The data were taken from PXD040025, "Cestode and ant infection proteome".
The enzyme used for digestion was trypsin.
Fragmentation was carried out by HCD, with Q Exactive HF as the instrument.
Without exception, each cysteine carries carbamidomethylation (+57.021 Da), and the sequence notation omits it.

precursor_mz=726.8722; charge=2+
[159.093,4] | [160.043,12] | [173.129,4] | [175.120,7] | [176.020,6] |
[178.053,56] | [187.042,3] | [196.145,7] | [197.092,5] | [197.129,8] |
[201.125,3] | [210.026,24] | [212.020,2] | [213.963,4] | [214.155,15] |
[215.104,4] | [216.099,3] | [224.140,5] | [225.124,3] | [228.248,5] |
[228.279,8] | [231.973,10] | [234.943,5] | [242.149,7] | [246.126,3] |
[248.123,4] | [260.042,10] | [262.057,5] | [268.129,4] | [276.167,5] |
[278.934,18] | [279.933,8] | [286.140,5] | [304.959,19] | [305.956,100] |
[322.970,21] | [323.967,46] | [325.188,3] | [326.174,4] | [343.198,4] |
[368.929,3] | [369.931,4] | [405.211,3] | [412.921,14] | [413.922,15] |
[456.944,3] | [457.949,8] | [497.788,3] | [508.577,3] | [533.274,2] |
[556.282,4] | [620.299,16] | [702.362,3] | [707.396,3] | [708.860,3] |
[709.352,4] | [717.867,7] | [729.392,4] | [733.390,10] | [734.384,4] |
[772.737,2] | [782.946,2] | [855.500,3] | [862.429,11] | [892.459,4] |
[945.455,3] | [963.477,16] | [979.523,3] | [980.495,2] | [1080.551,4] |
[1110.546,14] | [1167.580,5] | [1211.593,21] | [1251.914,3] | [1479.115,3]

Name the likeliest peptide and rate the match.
{"QLTFTEISQETR": 0.99}

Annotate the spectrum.
y1 = 175.120, y2 = 276.167, y3 = 405.211, y4 = 533.274, y5 = 620.299, y6 = 733.390, y7 = 862.429, y8 = 963.477, y9 = 1110.546, y10 = 1211.593, b2 = 242.149, b3 = 343.198, b2-H2O = 224.140, b2-NH3 = 225.124, b3-H2O = 325.188, b3-NH3 = 326.174, a2 = 214.155, precursor-H2O++ = 717.867